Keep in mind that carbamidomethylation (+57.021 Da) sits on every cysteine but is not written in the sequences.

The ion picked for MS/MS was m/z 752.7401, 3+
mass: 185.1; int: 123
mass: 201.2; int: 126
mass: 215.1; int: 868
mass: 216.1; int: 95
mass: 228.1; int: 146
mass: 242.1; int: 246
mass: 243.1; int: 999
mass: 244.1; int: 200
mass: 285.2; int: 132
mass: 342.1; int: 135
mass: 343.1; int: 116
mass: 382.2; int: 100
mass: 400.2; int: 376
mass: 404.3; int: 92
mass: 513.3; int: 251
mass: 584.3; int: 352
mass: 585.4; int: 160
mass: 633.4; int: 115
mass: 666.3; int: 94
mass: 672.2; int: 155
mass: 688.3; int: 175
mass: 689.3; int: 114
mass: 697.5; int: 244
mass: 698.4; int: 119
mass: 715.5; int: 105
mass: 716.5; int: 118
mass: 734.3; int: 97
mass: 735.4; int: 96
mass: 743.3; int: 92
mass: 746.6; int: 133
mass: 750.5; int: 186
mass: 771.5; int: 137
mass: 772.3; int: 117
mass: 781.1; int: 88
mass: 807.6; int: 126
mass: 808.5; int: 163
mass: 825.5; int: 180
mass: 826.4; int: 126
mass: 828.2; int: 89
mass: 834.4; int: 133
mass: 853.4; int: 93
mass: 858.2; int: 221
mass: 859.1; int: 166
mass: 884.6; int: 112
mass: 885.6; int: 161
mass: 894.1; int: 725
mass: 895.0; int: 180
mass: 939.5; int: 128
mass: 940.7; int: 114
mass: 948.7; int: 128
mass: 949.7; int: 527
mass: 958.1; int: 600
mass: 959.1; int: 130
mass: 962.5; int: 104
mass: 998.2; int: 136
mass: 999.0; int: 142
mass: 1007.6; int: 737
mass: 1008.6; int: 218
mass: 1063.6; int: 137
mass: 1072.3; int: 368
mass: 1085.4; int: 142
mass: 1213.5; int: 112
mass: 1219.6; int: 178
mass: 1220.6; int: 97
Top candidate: LEVQATDR(+10.01)EENK(+8.01)QIALGTSK(+8.01), probability 0.99
Modified residues: a heavy SILAC label on R8, a heavy SILAC label on K12 and a heavy SILAC label on K20; Molecular formula: C75[13C]18H160N20[15N]8O35; Calculated monoisotopic mass: 2255.1968 Da; Matched intensity: 53%; Neutral mass: 2255.198 Da
What each peak is: [(242.1, "y2+"), (343.1, "y3+"), (400.2, "y4+"), (513.3, "y5+"), (584.3, "y6+"), (697.5, "y7+"), (825.5, "y8+"), (750.5, "y13++"), (894.1, "y16++"), (958.1, "y17++"), (1007.6, "y18++"), (1072.3, "y19++"), (243.1, "b2+"), (342.1, "b3+"), (716.5, "b12++"), (382.2, "y4-H2O+"), (771.5, "b13-H2O++"), (215.1, "a2+"), (585.4, "y6+ M+1"), (698.4, "y7+ M+1")]

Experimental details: Source species: Homo sapiens. The instrument was Orbitrap Fusion. Fragment m/z values are accurate only to about 0.5.